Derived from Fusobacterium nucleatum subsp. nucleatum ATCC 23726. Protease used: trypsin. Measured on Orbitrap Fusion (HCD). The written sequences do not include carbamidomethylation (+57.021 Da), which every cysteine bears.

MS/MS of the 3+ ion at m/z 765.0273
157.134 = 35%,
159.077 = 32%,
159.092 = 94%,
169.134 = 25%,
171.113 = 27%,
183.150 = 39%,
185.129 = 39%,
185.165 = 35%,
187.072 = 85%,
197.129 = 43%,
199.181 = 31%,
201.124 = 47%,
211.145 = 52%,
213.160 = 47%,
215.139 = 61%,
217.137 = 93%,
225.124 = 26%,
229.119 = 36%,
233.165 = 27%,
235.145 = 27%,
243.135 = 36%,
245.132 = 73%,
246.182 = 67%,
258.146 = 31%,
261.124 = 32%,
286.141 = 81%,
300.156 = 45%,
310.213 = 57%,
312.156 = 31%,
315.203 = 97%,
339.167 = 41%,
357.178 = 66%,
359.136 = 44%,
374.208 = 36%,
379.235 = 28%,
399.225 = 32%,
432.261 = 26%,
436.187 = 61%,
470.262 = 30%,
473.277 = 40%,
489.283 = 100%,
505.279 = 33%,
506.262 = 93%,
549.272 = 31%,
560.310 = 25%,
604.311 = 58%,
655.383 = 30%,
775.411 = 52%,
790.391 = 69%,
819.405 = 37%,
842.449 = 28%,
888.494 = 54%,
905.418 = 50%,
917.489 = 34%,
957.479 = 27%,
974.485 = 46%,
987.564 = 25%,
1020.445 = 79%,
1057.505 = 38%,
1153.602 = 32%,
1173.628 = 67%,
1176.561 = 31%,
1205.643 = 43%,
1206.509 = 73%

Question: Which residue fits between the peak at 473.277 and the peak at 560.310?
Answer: Between the peaks lies a gap of 87.033, matching serine (S), for which the residue mass is 87.032.

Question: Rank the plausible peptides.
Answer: YPIVSIEDGLGEDDWDGWVK (prob. 99%)

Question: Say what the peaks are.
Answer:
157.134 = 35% n/a,
159.077 = 32% n/a,
159.092 = 94% immonium W,
169.134 = 25% n/a,
171.113 = 27% n/a,
183.150 = 39% n/a,
185.129 = 39% n/a,
185.165 = 35% n/a,
187.072 = 85% n/a,
197.129 = 43% n/a,
199.181 = 31% n/a,
201.124 = 47% n/a,
211.145 = 52% n/a,
213.160 = 47% n/a,
215.139 = 61% n/a,
217.137 = 93% n/a,
225.124 = 26% n/a,
229.119 = 36% n/a,
233.165 = 27% n/a,
235.145 = 27% n/a,
243.135 = 36% n/a,
245.132 = 73% n/a,
246.182 = 67% y2,
258.146 = 31% n/a,
261.124 = 32% b2,
286.141 = 81% int. DGL,
300.156 = 45% int. LGE,
310.213 = 57% int. PIV,
312.156 = 31% n/a,
315.203 = 97% n/a,
339.167 = 41% n/a,
357.178 = 66% int. GLGE,
359.136 = 44% int. WDG,
374.208 = 36% b3,
379.235 = 28% n/a,
399.225 = 32% n/a,
432.261 = 26% y3,
436.187 = 61% n/a,
470.262 = 30% n/a,
473.277 = 40% b4,
489.283 = 100% y4,
505.279 = 33% n/a,
506.262 = 93% n/a,
549.272 = 31% n/a,
560.310 = 25% b5,
604.311 = 58% y5,
655.383 = 30% b6-H2O,
775.411 = 52% n/a,
790.391 = 69% y6,
819.405 = 37% n/a,
842.449 = 28% n/a,
888.494 = 54% n/a,
905.418 = 50% y7,
917.489 = 34% n/a,
957.479 = 27% n/a,
974.485 = 46% b9,
987.564 = 25% n/a,
1020.445 = 79% y8,
1057.505 = 38% n/a,
1153.602 = 32% n/a,
1173.628 = 67% n/a,
1176.561 = 31% n/a,
1205.643 = 43% n/a,
1206.509 = 73% y10
Likely also present: MLIGEVIGNVWATK (2+), giving 245.132 -> b2 | 505.279 -> y4 | 775.411 -> y7 | 888.494 -> y8 | 987.564 -> y9 | 1173.628 -> y11